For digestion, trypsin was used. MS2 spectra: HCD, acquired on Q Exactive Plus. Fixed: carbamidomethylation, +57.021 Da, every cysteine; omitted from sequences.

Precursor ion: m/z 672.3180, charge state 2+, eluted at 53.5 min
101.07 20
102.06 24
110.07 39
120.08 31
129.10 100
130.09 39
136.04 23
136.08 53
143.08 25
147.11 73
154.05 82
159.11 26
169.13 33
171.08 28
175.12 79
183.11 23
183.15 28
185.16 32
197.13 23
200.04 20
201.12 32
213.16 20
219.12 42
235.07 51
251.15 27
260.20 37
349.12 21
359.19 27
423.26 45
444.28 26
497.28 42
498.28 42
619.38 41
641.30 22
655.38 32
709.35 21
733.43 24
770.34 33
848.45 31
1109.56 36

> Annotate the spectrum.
[(147.11, "y1"), (260.20, "y2"), (423.26, "y3"), (619.38, "y5"), (733.43, "y6"), (848.45, "y7"), (1109.56, "y9"), (235.07, "b2"), (349.12, "b3"), (129.10, "y1-H2O"), (130.09, "y1-NH3"), (171.08, "b2-CH4SO"), (120.08, "Imm-F"), (136.08, "Imm-Y")]

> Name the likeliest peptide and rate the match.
{"SM[+15.9949]NFDNPVYLK": 0.99}